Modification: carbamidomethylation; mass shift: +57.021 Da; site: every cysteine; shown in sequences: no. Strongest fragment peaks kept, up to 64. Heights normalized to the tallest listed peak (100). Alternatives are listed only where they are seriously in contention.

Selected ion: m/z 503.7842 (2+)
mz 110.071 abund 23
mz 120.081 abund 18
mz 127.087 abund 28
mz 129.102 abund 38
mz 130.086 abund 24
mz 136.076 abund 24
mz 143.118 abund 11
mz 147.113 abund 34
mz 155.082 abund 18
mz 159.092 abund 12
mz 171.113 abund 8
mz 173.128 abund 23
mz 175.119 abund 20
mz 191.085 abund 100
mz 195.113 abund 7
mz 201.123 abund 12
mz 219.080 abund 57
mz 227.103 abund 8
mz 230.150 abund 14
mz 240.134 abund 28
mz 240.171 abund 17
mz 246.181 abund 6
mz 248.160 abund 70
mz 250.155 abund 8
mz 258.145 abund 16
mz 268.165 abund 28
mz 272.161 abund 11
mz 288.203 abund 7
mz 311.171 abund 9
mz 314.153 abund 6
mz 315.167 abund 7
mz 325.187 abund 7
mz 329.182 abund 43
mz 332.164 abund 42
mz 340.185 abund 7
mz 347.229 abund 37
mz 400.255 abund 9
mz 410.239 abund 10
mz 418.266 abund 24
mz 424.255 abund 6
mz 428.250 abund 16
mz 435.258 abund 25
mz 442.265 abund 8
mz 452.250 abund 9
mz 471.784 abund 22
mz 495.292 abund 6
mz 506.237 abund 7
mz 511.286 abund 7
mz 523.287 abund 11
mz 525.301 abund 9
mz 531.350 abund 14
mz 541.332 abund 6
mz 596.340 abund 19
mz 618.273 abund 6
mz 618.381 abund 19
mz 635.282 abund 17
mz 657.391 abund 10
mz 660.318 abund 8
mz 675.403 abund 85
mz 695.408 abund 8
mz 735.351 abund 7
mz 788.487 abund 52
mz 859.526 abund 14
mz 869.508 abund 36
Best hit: M(+15.99)ALGSLAVTK [firm, 99%]
Modifications: oxidation on M1; Formula: C43H79N11O14S; Monoisotopic mass: 1005.5529 Da; Mass error: +1.0 ppm; Share of listed intensity explained: 70%; Bond coverage: 9 of 9; Order taken from the database: none
Matched peaks:
147.113 → y1 +K
248.160 → y2 +T
347.229 → y3 +V
418.266 → y4 +A
531.350 → y5 +L
618.381 → y6 +S
675.403 → y7 +G
788.487 → y8 +L
859.526 → y9 +A
219.080 → b2 +M(+15.99)A
332.164 → b3 +L
129.102 → y1-H2O
130.086 → y1-NH3
230.150 → y2-H2O
400.255 → y4-H2O
657.391 → y7-H2O
155.082 → b2-CH4SO
268.165 → b3-CH4SO
314.153 → b3-H2O
325.187 → b4-CH4SO
525.301 → b6-CH4SO
596.340 → b7-CH4SO
695.408 → b8-CH4SO
191.085 → a2
471.784 → precursor-CH4SO++
143.118 → internal LG-CO
171.113 → internal LG
173.128 → internal SL-CO
201.123 → internal SL
240.134 → internal LGS-H2O
258.145 → internal LGS
272.161 → internal SLA
329.182 → internal ALGS

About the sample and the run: Organism(s): Homo sapiens. Conditions of this sample: clinical group: histologically normal; time: adult; material: urinary bladder; extract: basic reversed-phase peptide fractionation; method: basic reversed-phase fractionation, LTQ Orbitrap Elite; fraction: 06. For these spectra the fragmentation method was HCD.